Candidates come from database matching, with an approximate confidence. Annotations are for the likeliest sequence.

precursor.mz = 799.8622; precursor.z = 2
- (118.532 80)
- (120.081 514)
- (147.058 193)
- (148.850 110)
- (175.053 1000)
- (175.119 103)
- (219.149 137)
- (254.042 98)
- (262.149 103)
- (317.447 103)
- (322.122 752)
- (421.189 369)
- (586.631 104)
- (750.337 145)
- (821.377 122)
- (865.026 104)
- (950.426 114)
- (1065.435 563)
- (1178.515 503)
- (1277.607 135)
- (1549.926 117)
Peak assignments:
175.119: y1 +R
262.149: y2 +S
750.337: y6
821.377: y7 +A
950.426: y8 +E
1065.435: y9 +D
1178.515: y10 +L
1277.607: y11 +V
175.053: b1 +[Carbamyl]-M
322.122: b2 +F
421.189: b3 +V
147.058: a1
120.081: immonium F
Best candidate: [Carbamyl]-MFVLDEADEMLSR
Match probability: 0.90
Matched intensity: 84%; Residues whose order the peaks leave open: D8-L11

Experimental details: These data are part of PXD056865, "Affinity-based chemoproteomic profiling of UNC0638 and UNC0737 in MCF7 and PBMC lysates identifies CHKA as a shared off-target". Species sampled: Homo sapiens. Sample conditions: strain: MCF7; material: whole cell lysate; extract: affinity pull-down on immobilised UNC0965 (biotinylated UNC0638). For digestion, trypsin was used. The experiment used Q Exactive as its mass spectrometer. Note that fragments of known charge are reported as if singly charged.